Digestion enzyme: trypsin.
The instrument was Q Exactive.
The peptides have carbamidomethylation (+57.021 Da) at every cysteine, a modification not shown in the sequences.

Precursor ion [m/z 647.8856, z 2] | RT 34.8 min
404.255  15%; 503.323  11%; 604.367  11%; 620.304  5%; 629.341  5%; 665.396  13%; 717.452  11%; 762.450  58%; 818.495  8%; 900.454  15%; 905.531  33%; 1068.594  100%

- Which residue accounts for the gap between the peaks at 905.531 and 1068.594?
  The distance between the peaks is 163.063, which fits the residue mass of tyrosine (Y), 163.063.

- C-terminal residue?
  Lysine, K.

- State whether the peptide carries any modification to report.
  No reportable modification.

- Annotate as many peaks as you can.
  y4 at 404.255 | y5 +V at 503.323 | y6 +T at 604.367 | y7 +I at 717.452 | y8 +T at 818.495 | y9 +S at 905.531 | y10 +Y at 1068.594

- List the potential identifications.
  LIYSTITVLGSK
Probability correct: 0.99

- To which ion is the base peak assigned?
  m/z 1068.594: y10, the last 10 residues (YSTITVLGSK), charge 1+.